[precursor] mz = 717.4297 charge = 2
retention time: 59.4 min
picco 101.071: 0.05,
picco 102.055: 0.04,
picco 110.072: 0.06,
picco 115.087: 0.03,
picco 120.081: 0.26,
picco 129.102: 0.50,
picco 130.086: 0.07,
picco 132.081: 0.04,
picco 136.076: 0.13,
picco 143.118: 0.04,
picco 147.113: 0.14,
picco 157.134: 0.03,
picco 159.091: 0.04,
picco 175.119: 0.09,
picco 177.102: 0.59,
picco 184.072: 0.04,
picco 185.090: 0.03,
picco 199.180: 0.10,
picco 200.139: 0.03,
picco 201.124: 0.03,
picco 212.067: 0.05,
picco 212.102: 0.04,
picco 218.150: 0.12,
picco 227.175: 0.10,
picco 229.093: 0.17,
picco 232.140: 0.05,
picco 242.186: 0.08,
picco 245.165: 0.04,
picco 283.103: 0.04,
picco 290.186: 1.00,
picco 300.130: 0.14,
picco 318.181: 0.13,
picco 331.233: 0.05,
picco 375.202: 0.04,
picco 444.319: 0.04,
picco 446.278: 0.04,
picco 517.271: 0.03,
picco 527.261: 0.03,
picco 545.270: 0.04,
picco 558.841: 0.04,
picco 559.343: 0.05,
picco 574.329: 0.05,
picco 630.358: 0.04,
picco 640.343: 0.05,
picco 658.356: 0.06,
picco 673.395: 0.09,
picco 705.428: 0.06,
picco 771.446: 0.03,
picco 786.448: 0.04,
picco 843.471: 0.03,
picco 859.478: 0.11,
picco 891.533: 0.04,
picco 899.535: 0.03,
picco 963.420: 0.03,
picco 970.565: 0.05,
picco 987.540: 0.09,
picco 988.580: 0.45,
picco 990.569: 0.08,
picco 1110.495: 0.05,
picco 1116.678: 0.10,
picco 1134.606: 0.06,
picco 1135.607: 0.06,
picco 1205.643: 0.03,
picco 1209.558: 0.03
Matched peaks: [(147.113, "y1 +K"), (218.150, "y2 +A"), (331.233, "y3 +L"), (444.319, "y4 +L"), (705.428, "y7 +GGF"), (891.533, "y9 +SV"), (988.580, "y10 +P"), (1116.678, "y11 +K"), (558.841, "y11^2"), (318.181, "b2 +(cam)-FL"), (446.278, "b3 +K"), (630.358, "b5 +PS"), (786.448, "b7 +VG"), (843.471, "b8 +G"), (129.102, "y1-H2O"), (130.086, "y1-NH3"), (200.139, "y2-H2O"), (201.124, "y2-NH3"), (970.565, "y10-H2O"), (177.102, "a1"), (290.186, "a2"), (185.090, "PS internal"), (199.180, "LL-CO internal"), (227.175, "LL internal"), (242.186, "LK internal"), (375.202, "GGFL internal"), (545.270, "PSVGGF internal"), (120.081, "F immonium"), (559.343, "y11^2 isotope")]
Putative peptide: (cam)-FLKPSVGGFLLAK
Match confidence: 70%
Could also be: other [30%]

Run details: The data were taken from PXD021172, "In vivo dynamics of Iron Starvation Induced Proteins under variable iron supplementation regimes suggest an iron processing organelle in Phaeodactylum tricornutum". Species of origin: Phaeodactylum tricornutum. Conditions of this sample: material: cells. Digested with trypsin. Instrument for these spectra: Q Exactive Plus.